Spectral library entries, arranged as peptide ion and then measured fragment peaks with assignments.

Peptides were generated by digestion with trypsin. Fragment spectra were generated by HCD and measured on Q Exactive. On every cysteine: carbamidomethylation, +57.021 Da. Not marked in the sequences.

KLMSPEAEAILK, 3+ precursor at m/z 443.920
96.816 14
96.823 9
101.108 6 a1+
102.055 40 imm E
104.053 6 imm M
115.087 6
120.081 9
129.102 44 y1-H2O+
130.086 17 y1-NH3+
136.075 4
147.113 43 y1+
153.102 4
157.097 12 int. SP-CO
169.133 52
171.113 11
173.092 14 int. EA-CO
175.119 10
185.092 13 int. SP
185.128 11 int. AI
187.144 7 y3++
199.108 8 int. PE-CO
201.087 25 int. EA
215.121 8
217.137 36 int. LM-CO
227.102 25 int. PE
242.186 16 b2+
245.132 17 int. LM
260.197 50 y2+
265.162 34
270.154 7 b5-H2O++
272.124 24 int. AEA
275.207 9
302.152 6
311.205 6
314.134 11 int. SPE
314.169 15 int. EAI
329.219 6
355.216 8 b3-H2O+
357.212 10
373.226 19 b3+
373.279 14 y3+
373.690 8
383.154 13
385.210 14 int. AEAI
403.194 9
426.743 17 y8-H2O++
435.750 13 y8++
442.248 52 b4-H2O+
460.258 86 b4+
498.293 6
499.797 31
529.345 26
543.312 23
555.347 8 y5-H2O+
557.311 11 b5+
572.416 6
573.359 41 y5+
644.395 100 y6+
686.354 34 b6+
755.428 28 y7-H2O+
757.390 9 b7+
772.491 10
773.437 19 y7+
901.531 9
Chance of being right: 99%

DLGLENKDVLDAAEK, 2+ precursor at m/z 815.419
120.081 43
129.102 18 y1-H2O+
130.086 8 y1-NH3+
147.113 18 y1+
173.128 7
175.119 25
189.087 15
201.123 18 a2+
228.134 7
229.118 10 b2+
249.123 8
258.144 12 a3+
276.155 12 y2+
286.139 32 b3+
318.145 21
331.161 7
336.155 7
337.151 7
347.193 11 y3+
399.225 7 b4+
418.229 24 y4+
488.319 18
533.257 9 y5+
557.302 11
589.369 9
594.318 16
594.819 17
606.810 8 b11++
607.311 8 y11-H2O++
616.312 7 y11++
646.337 9 y6+
667.851 16
668.354 24
672.852 8 y12++
694.382 10
701.364 29 y13++
702.466 8
711.867 10
736.407 8
752.886 11
753.387 26
757.906 20 y14++
761.890 33
762.391 100
771.435 59
787.447 9
798.413 13
806.415 9 precursor-H2O++
806.909 30 precursor-NH3++
860.442 21 y8+
900.515 16
984.502 10 b9+
988.532 8 y9+
1000.541 16
1029.560 7
1030.560 8
1086.577 31
1087.579 32
1099.607 7
1102.573 16 y10+
1186.643 12
1187.632 30
1212.615 11 b11+
1231.614 13 y11+
Chance of being right: 99%

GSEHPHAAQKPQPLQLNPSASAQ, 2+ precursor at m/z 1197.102
383.167 7 a4+
411.162 27 b4+
414.198 6 int. PSASA
555.325 11
560.267 84 y6+
603.792 5
645.271 10 b6+
674.310 19 y7+
716.310 18 b7+
772.437 7
773.314 3
785.380 10
787.349 17 b8+
848.428 20
912.420 49
915.409 22 b9+
916.431 7
917.468 24 b17++
943.498 3 y18++
966.480 8
983.501 3 y19-NH3++
992.023 28 y19++
1000.506 6 b19-H2O++
1004.518 100
1007.513 24
1009.522 13 b19++
1036.529 10 b20-NH3++
1036.999 7
1038.520 8
1043.503 44 b10+
1045.029 19 b20++
1045.537 29 b20++ isotope
1052.535 6
1060.555 11 y20++
1079.536 9 b21-H2O++
1088.552 14 b21++
1115.066 10 b22-H2O++
1115.571 16 b22-H2O++ isotope
1116.044 10
1124.066 36 b22++
1125.584 25 y11+
1133.566 7
1171.619 8
1178.561 7
1179.604 11
1180.085 6
1180.574 10
1188.102 27 precursor-H2O++
1188.592 63 precursor-NH3++
1189.572 12
1205.577 79
1268.613 33 b12+
1350.696 29 y13+
1458.745 6
1468.779 8
1478.769 22
1480.762 49
1545.619 9
1606.808 17 b15+
1677.893 12 y16+
1719.889 18 b16+
1748.917 9 y17+
1833.932 48 b17+
1983.042 19 y19+
Chance of being right: 99%

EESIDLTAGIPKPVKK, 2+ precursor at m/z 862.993
120.081 7
129.102 17 y1-H2O+
136.075 6
147.112 12 y1+
173.128 7 int. SI-CO
175.119 31
201.123 8 int. SI
226.155 9 int. PK
259.092 11 b2+
275.209 11 y2+
288.203 6
316.149 8 int. SID
328.114 14 b3-H2O+
343.162 8
346.123 15 b3+
413.204 9
414.238 11
423.186 6
441.198 11 b4-H2O+
442.232 10
471.328 35 y4+
496.275 7
497.280 8
550.369 10 int. PKPVK
556.225 19 b5-H2O+
558.218 7
574.233 15 b5+
576.231 6
609.381 7
633.891 8 y12++
637.367 47
646.377 72
646.879 100
669.305 8 b6-H2O+
680.422 11
687.317 8 b6+
690.438 6 y13++
696.475 73 y6+
733.952 21 y14++
751.456 29
770.353 11 b7-H2O+
809.559 10 y7+
819.398 12
820.464 10
823.384 6
841.400 8 b8-H2O+
844.426 12
845.354 97
850.533 18
853.991 54 precursor-H2O++
854.490 62 precursor-NH3++
866.581 40 y8+
898.407 9 b9-H2O+
916.427 13 b9+
937.618 32 y9+
1011.508 8 b10-H2O+
1029.515 8 b10+
1038.666 51 y10+
1060.498 28
1080.503 7
1151.754 21 y11+
1266.779 26 y12+
1291.751 47
1292.749 90
Chance of being right: 99%

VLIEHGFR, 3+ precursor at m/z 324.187
70.066 63
72.082 56 imm V
74.061 6
84.045 6 imm E-H2O
84.081 13
85.040 4
86.097 100 imm L/I
88.040 13
96.819 6
101.071 3
102.055 5 imm E
110.072 16 imm H
112.088 3 imm R-NH3
120.081 25 imm F
129.102 18
130.087 3
132.081 6
136.076 13
141.102 4
143.118 24
147.113 6
157.133 6
158.092 4 y1-NH3+
159.112 5
164.070 5
171.113 8
175.119 29 y1+
177.103 3
183.113 14
185.165 9 a2+
193.097 14
199.180 10
200.140 5
209.092 4
210.124 3
211.108 5
215.139 5
226.118 9
230.127 5
244.129 6
253.639 9
258.637 11 y4++
287.139 6
288.203 12
302.821 4
305.152 4
305.659 6
314.154 7 y5-H2O++
314.663 15
322.187 23 y2+
375.236 5
379.208 9 y3+
379.701 8 y6++
385.257 4
409.221 27
414.273 4
419.248 5
436.244 5 y7++
464.214 12
478.272 9
488.262 4
506.273 12
516.269 10 y4+
645.310 9 y5+
Chance of being right: 99%

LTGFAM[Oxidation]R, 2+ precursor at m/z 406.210
70.066 29
72.082 11
74.061 15 imm T
84.045 3
84.081 11
86.097 100 imm L/I
95.061 3
96.818 5
101.071 5
104.053 11 imm M
110.072 4
120.081 20 imm F
125.108 4
127.087 30
129.102 13
130.086 4
131.082 3
136.076 21
142.123 10
143.118 67
147.113 7
152.107 6
169.133 11
175.119 19 y1+
177.102 4
181.097 6
187.144 25 a2+
193.097 40
197.128 9 b2-H2O+
198.123 12
200.139 7
204.134 4
214.155 5
215.139 14 b2+
221.092 6
226.118 12
233.149 6
258.144 8
264.168 14
273.134 5
275.172 3
276.702 6
286.137 9
288.203 8
301.188 8
304.163 5
327.228 5
331.209 5
332.655 10
369.177 3
382.738 5
393.191 6 y3+
417.244 10
485.308 14
512.284 5
513.348 7
518.293 8
527.329 49
533.283 26 y5-CH4SO+
567.251 5
589.328 14
597.280 17 y5+
634.329 7 y6-CH4SO+
698.325 5 y6+
Chance of being right: 99%